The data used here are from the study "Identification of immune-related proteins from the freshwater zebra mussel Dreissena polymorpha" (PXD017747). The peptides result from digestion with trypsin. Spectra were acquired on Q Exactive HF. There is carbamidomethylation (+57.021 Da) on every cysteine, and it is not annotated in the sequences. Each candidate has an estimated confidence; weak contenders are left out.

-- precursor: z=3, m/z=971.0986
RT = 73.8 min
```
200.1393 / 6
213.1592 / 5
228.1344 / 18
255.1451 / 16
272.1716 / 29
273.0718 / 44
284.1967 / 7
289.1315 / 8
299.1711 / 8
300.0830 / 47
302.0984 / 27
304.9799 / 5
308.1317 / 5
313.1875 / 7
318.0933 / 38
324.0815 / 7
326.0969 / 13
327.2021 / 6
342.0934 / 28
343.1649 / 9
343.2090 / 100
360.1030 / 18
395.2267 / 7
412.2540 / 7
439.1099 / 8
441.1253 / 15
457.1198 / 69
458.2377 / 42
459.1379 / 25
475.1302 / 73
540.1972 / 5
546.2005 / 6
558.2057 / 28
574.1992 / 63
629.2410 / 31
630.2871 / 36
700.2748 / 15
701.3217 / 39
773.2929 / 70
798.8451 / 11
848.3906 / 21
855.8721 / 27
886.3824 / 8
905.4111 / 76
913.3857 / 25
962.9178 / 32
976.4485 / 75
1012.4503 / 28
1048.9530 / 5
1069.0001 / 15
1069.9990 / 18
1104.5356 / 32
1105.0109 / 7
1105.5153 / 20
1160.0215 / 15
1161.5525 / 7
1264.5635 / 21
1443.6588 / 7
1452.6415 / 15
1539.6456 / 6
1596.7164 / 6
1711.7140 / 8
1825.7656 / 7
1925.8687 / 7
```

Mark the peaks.
y2-NH3 at 255.1451, y2 at 272.1716, ALV internal at 284.1967, DDA internal at 302.0984, DED-H2O internal at 342.0934, y3 at 343.2090, DED internal at 360.1030, y4 at 458.2377, y6 at 630.2871, y7 at 701.3217, y16²⁺ at 798.8451, y8 at 848.3906, y17²⁺ at 855.8721, y9 at 905.4111, y18²⁺ at 913.3857, y10 at 976.4485, y11 at 1104.5356, y12 at 1264.5635, y14 at 1452.6415, y15 at 1539.6456, y16 at 1596.7164, y18 at 1825.7656

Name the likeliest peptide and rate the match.
CDEDVAALVIDNGSGMCKAGFAGDDAPR
Assignment confidence: almost certain, 98%

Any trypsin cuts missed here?
1 found, after K18.

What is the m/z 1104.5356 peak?
That's y11 at m/z 1104.5356, in other words the last 11 residues (KAGFAGDDAPR), charge 1+.